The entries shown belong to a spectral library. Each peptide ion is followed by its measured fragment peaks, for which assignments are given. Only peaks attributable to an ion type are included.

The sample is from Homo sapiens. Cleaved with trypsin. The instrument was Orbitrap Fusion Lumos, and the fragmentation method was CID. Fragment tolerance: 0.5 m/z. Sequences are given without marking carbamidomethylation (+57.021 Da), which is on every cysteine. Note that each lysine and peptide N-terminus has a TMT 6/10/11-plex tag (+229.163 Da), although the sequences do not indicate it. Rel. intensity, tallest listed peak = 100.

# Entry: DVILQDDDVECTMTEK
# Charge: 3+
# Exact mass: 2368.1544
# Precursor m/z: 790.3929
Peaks
376.3;100%[y1] 377.3;22%[y1+i] 487.4;9%[y2-H2O] 500.0;11%[y6^2] 505.3;71%[y2] 506.3;20%[y2+i] 557.4;35%[b3] 558.4;10%[b3+i] 572.6;18%[b8^2] 588.3;17%[y3-H2O]
606.4;98%[y3] 607.4;35%[y3+i] 622.2;64%[b9^2] 670.5;25%[b4] 686.6;47%[b10^2] 719.5;17%[y4-H2O] 737.4;33%[y4] 738.4;13%[y4+i] 766.6;14%[b11^2] 798.5;21%[b5]
820.6;11%[y5-H2O] 838.5;24%[y5] 839.5;12%[y5+i] 882.9;32%[b13^2] 932.9;15%[b14^2] 997.8;28%[b15^2] 998.6;22%[y6] 999.6;12%[y6+i] 1127.6;14%[y7] 1143.7;22%[b8]
1144.7;19%[b8+i] 1242.7;28%[b9] 1371.7;16%[b10]
Confidence in the match: 99%